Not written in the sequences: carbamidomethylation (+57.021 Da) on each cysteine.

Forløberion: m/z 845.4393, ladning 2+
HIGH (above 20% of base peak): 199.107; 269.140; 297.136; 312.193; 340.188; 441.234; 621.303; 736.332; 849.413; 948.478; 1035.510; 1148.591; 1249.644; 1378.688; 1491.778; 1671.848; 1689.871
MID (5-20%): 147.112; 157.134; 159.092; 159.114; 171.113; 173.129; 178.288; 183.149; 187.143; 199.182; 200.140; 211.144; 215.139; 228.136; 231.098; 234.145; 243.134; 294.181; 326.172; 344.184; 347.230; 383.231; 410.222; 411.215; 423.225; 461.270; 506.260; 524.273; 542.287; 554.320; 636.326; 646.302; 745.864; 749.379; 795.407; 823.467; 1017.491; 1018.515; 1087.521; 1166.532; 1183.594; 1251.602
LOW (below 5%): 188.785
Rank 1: TPLETLSVIDCNLSK, very strong, 99%
Modified residues: only the fixed ones
Molecular formula: C72H124N18O26S
Monoisotopic mass: 1688.8655 Da
Precursor mass error: -0.9 ppm
Intensity explained: 79%
Protein: Preferentially expressed antigen in melanoma-like protein 1 (Pramel1, Q99MW3)
Location: 291-305
Protein's organism: Mus musculus
Observed mass: 1688.864 Da
Matched peaks: 147.11 (y1+) | 171.11 (a2+) | 183.15 (int(PL-CO)) | 187.14 (int(TL-CO)) | 199.11 (b2+) | 200.14 (int(NL-CO)) | 211.14 (int(PL)) | 215.14 (int(TL)) | 228.14 (int(NL)) | 231.10 (int(ET)) | 234.15 (y2+) | 243.13 (int(LE)) | 294.18 (b3-H2O+) | 312.19 (b3+) | 326.17 (int(LET-H2O)) | 340.19 (int(PLE)) | 344.18 (int(LET)) | 347.23 (y3+) | 423.23 (b4-H2O+) | 441.23 (b4+) | 461.27 (y4+) | 524.27 (b5-H2O+) | 542.29 (b5+) | 554.32 (int(PLETL)) | 621.30 (y5+) | 736.33 (y6+) | 823.47 (b8-H2O+) | 849.41 (y7+) | 948.48 (y8+) | 1017.49 (y9-H2O+) | 1035.51 (y9+) | 1148.59 (y10+) | 1249.64 (y11+) | 1378.69 (y12+) | 1491.78 (y13+) | 1689.87 (parent+)

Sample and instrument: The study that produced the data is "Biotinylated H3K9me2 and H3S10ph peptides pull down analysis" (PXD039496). Sample species: Mus musculus. Recorded for this sample: strain: EGFP-SSC cell line; material: spermatogonial stem cell lysate; treatment: H3S10ph peptide bait; time: 48 h differentiation co-culture; extract: biotin-streptavidin peptide pull-down, on-bead digest. The protease here was trypsin. Note that the instrument was Orbitrap Fusion Lumos. Fragment peaks have been charge-reduced to 1+ wherever their charge could be determined.